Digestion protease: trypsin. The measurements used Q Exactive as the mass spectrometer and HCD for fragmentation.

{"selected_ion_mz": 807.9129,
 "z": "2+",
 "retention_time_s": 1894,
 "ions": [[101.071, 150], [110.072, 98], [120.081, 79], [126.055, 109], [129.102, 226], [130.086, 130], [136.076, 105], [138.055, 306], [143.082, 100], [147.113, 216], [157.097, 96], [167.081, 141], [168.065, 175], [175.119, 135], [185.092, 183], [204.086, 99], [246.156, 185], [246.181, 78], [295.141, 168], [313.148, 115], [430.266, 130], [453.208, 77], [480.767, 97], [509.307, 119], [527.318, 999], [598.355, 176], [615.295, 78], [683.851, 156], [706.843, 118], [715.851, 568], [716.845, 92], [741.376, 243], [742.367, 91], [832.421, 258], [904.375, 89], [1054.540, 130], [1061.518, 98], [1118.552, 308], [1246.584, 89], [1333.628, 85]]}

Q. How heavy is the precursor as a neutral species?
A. Neutral mass: 1613.811 Da; formula: (m/z − 1.00728) × 2.

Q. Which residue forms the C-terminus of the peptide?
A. K, lysine.

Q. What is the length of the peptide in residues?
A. Residue count: 16.

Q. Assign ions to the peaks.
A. imm. Q 101.071; y1-H2O+ 129.102; y1-NH3+ 130.086; y1+ 147.113; PS-CO internal 157.097; PS-H2O internal 167.081; PS internal 185.092; y2+ 246.181; PSQ-H2O internal 295.141; PSQ internal 313.148; y4+ 430.266; y5-H2O+ 509.307; y5+ 527.318; y6+ 598.355; y12-NH3++ 615.295; y14-CH4SO++ 683.851; y14-H2O++ 706.843; y14++ 715.851; y15-H2O++ 742.367; y8+ 832.421; y11+ 1118.552; y13+ 1333.628

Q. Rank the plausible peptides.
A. LAPSQGTQSM[+15.9949]APPSVK
Assignment confidence: 99%
Alternative assignments: none close

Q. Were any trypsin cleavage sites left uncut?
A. No missed cleavages.

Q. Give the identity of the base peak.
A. Peak at m/z 527.318, assigned y5+: the last 5 residues (PPSVK), charge 1+.